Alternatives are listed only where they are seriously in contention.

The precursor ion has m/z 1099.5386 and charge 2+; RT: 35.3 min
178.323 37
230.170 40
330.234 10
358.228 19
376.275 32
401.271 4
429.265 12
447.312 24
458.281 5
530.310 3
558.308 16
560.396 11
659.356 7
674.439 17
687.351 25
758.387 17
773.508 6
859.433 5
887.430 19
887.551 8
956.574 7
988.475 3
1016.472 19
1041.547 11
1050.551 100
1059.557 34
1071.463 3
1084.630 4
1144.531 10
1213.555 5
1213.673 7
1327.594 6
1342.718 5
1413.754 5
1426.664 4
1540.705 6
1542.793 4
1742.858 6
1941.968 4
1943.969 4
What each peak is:
| m/z | ion |
|---|---|
| 376.275 | y1 +K(+229.16) |
| 447.312 | y2 +A |
| 560.396 | y3 +L |
| 674.439 | y4 +N |
| 773.508 | y5 +V |
| 887.551 | y6 +N |
| 358.228 | b1 +(+229.16)-Q |
| 429.265 | b2 +A |
| 558.308 | b3 +E |
| 687.351 | b4 +E |
| 758.387 | b5 +A |
| 887.430 | b6 +E |
| 1016.472 | b7 +E |
| 1144.531 | b8 +Q |
| 956.574 | y7-H3PO4 |
| 1084.630 | y8-H3PO4 |
| 1213.673 | y9-H3PO4 |
| 1342.718 | y10-H3PO4 |
| 1413.754 | y11-H3PO4 |
| 1542.793 | y12-H3PO4 |
| 1213.555 | b9-H3PO4 |
| 1327.594 | b10-H3PO4 |
| 1426.664 | b11-H3PO4 |
| 1540.705 | b12-H3PO4 |
| 330.234 | a1 |
| 401.271 | a2 |
| 530.310 | a3 |
| 659.356 | a4 |
| 859.433 | a6 |
| 988.475 | a7 |
| 1050.551 | precursor-H3PO4 2+ |
| 230.170 | tag ion |
Candidates: {"(+229.16)-QAEEAEEQS(+79.97)NVNLAK(+229.16)": "near certain"}
PTMs: a TMT 6/10/11-plex tag on the N-terminus, phosphorylation on S9 and a TMT 6/10/11-plex tag on K15 | Elemental formula: C83[13C]8H151N22[15N]2O36P | Monoisotopic mass: 2197.0670 Da | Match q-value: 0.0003 | Precursor neutral mass: 2197.063 Da

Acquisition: Organism of origin: Mus musculus. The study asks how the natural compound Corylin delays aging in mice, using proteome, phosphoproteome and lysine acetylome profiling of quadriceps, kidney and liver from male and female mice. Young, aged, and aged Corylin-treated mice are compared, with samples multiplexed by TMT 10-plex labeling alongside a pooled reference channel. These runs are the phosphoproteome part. Digest: trypsin. Tandem mass spectra were obtained on Orbitrap Fusion Lumos.